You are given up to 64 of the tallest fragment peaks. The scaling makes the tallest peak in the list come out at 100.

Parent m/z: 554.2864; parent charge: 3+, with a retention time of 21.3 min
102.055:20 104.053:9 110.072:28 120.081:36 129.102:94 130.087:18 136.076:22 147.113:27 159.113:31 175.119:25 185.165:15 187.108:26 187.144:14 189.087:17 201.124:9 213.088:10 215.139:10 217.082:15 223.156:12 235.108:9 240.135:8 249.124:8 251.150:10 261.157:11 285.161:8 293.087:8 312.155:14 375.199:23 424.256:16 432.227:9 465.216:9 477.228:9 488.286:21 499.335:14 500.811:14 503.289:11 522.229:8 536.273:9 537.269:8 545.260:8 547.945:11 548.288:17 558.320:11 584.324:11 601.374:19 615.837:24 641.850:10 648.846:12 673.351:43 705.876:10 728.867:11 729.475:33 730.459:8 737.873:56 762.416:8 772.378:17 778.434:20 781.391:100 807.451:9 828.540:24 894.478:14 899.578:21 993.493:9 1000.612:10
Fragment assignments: 147.113: y1, 261.157: y3, 375.199: y4, 488.286: y5, 601.374: y6, 729.475: y7, 828.540: y8, 899.578: y9, 1000.612: y10, 500.811: y10 2+, 558.320: y11 2+, 615.837: y12 2+, 673.351: y13 2+, 737.873: y14 2+, 781.391: y15 2+, 187.108: b2, 129.102: y1-H2O, 130.087: y1-NH3, 728.867: y14-H2O 2+, 772.378: y15-H2O 2+, 522.229: b10-NH3 2+, 159.113: a2, 548.288: p-H2O 3+, 189.087: SE-CO internal, 217.082: SE internal, 102.055: E immonium
Candidates:
#1 VSEDDDTAVKIINGGK [low, 50%]
#2 VSEDDDTAVKLINGGK [low, 50%]

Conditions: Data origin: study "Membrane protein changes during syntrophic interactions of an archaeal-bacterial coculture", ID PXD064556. Species in the dataset: Nitratidesulfovibrio vulgaris str. Hildenborough and Methanococcus maripaludis S2. The sample: treatment: monoculture; material: whole cells; medium: CCMA medium, anaerobic, 37 °C; time: stationary phase. The protein sample was treated with trypsin for digestion. Fragment spectra were generated by HCD and measured on Orbitrap Exploris 480.